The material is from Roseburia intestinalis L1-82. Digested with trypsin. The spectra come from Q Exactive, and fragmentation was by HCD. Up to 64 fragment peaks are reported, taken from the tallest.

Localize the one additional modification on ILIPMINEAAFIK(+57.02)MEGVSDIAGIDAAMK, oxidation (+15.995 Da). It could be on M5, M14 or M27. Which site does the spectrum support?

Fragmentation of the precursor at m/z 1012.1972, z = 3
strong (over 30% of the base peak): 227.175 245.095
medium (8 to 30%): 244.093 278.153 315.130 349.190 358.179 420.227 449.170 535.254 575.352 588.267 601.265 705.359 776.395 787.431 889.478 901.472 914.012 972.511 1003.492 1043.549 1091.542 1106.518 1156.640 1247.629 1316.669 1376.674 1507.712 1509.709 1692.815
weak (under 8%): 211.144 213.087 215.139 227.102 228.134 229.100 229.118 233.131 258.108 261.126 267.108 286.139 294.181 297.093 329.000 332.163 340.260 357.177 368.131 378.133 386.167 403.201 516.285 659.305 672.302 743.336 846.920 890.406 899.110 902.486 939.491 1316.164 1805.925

The answer is M5, corresponding to ILIPM(+15.99)INEAAFIK(+57.02)MEGVSDIAGIDAAMK. It is M5, and not M14, that fits y16++ at 846.920, y15 at 1507.712 and y16 at 1692.815. ion(s): b17++ at 972.511, y11 at 1091.542 and y13 at 1247.629 | fits: M5 | does not fit: M27.

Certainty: 90%
Fragment ions: 211.144 internal IP, 227.175 b2, 228.134 internal IN, 229.118 internal DI, 244.093 internal NE, 245.095 internal PM(+15.99), 258.108 internal DAA, 261.126 y2-NH3, 278.153 y2, 286.139 internal EGV, 315.130 internal NEA, 332.163 y3-NH3, 340.260 b3, 349.190 y3, 357.177 internal INE, 358.179 internal IPM(+15.99), 386.167 internal NEAA, 403.201 y4-NH3, 420.227 y4, 535.254 y5, 601.265 internal PM(+15.99)INE, 672.302 internal PM(+15.99)INEA, 705.359 y7, 776.395 y8, 846.920 y16++, 889.478 y9, 899.110 y25+++, 972.511 b17++, 1091.542 y11, 1247.629 y13, 1376.674 y14, 1507.712 y15, 1692.815 y16, 1805.925 y17